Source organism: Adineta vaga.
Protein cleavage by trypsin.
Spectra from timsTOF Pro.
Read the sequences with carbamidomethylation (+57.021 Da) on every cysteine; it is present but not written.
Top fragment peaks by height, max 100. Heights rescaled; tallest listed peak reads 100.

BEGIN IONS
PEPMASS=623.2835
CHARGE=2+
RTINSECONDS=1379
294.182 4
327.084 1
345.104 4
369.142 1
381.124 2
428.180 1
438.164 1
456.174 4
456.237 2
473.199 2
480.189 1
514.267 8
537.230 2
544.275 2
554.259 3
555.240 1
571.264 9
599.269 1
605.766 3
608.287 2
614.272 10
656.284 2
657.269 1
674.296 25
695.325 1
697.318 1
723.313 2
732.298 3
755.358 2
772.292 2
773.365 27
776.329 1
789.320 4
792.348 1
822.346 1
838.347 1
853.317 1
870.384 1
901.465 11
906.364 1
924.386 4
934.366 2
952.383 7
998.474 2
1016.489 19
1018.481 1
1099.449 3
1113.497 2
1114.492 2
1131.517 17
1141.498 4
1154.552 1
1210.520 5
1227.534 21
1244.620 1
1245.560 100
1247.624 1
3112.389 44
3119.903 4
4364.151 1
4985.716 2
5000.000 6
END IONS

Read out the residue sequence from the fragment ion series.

The precursor ion at m/z 623.2835 carries charge 2+, so its neutral mass is 1244.552 Da.

y ions, from the C-terminus, starting at water plus a proton (19.018):
y2 294.182: +275.164 = possibly F + K (order not shown)
y4 514.267: +220.085 = possibly G + Y (order not shown)
y5 674.296: +160.029 = C(+57.02)
y6 773.365: +99.069 = V
y7 901.465: +128.100 = K
y8 1016.489: +115.024 = D
y9 1131.517: +115.028 = D
Beyond the last y ion, up to the whole peptide (MH+): 114.04 = N

Series: b; read from: N-terminus; start: a proton (1.007):
b? 345.104: +344.097 = a gap, left open
b? 473.199: +128.095 = K
b? 732.298: +259.099 = possibly C(+57.02) + V, or M + Q (order not shown)
b? 789.320: +57.022 = G
b? 952.383: +163.063 = Y
b? 1099.449: +147.066 = F
Taking water and the last b ion from MH+ leaves 128.10 = K

The matching peptide is NDDKVCGYFK; 1244.550 Da is its calculated mass.

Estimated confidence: secure, 99%
Fragment matches:
| m/z | ion |
|---|---|
| 1245.560 | precursor |
| 773.365 | y6 |
| 674.296 | y5 |
| 1016.489 | y8 |
| 1131.517 | y9 |
| 901.465 | y7 |
| 614.272 | precursor-H2O^2 |
| 514.267 | y4 |
| 952.383 | b8 |
| 789.320 | b7 |
| 924.386 | a8 |
| 345.104 | b3 |
| 456.174 | b4-NH3 |
| 294.182 | y2 |
| 1099.449 | b9 |
| 732.298 | b6 |
| 554.259 | b5-H2O |
| 1114.492 | y9-NH3 |
| 1113.497 | y9-H2O |
| 998.474 | y8-H2O |
| 381.124 | int(CGY) |
| 473.199 | b4 |
| 934.366 | b8-H2O |
| 772.292 | b7-NH3 |
| 657.269 | y5-NH3 |
| 480.189 | int(VCGY) |
| 555.240 | b5-NH3 |